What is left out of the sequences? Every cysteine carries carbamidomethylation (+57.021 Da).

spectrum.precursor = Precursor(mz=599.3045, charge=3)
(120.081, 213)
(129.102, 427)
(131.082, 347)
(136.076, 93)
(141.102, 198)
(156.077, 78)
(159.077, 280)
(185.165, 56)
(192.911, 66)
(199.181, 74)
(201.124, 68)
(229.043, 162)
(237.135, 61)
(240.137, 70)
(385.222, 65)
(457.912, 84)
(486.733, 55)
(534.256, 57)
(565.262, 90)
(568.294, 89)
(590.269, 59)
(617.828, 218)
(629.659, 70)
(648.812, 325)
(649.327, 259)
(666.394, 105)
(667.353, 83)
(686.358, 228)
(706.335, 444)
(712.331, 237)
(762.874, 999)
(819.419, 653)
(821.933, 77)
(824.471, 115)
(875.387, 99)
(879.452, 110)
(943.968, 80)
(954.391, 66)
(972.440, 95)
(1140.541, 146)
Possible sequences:
  SALIDRPAPYFERSSS [99%]
Monoisotopic mass: 1794.8901 Da | Error: +0.9 ppm | Backbone bonds with an ion: 9 of 15 | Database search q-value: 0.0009 | Protein: Band 4.1-like protein 3 (EPB41L3, Q9Y2J2) | Position in protein: 420-435 | Taxon: Homo sapiens
Assigned peaks: y13^2 762.874, y14^2 819.419, y12^2 706.335, a2 131.082, y11^2 648.812, b2 159.077, y6 712.331, imm. F 120.081, y10 1140.541, b8 824.471, y7 875.387, y8 972.440, imm. Y 136.076, y5 565.262, internal IDR 385.222, y8^2 486.733

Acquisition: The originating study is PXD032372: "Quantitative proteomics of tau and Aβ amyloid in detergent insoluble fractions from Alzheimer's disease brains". Sample source (organism): Homo sapiens. The sample: material: frontal cortex; clinical group: Alzheimer's disease. Proteins were subjected to digestion with Lys-N. MS instrument: Orbitrap Eclipse | fragmentation: HCD.